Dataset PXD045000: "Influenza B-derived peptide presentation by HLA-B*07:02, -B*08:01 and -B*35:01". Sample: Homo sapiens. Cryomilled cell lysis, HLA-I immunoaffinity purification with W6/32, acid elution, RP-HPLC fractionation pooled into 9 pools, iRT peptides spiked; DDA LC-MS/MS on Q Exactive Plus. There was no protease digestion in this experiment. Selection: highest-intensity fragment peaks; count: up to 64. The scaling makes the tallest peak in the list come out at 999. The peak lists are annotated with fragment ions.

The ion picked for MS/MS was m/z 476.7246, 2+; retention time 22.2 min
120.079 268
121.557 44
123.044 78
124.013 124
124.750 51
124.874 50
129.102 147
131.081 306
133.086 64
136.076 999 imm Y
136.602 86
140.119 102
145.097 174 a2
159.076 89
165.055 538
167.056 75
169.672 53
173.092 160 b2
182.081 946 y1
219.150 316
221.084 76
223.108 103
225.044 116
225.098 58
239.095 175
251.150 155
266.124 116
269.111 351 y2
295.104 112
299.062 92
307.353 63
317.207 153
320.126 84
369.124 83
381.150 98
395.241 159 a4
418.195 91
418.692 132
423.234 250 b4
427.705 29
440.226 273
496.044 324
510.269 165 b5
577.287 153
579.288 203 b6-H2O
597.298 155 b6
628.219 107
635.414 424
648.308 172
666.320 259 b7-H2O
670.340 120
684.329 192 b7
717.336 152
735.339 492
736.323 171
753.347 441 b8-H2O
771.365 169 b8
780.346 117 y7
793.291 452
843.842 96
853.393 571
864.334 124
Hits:
  TALHSSSSY [0.99]
Theoretical neutral mass: 951.4298 Da
Intensity explained: 38%
Cleavages seen: 6 of 8
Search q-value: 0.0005
Taxon: Homo sapiens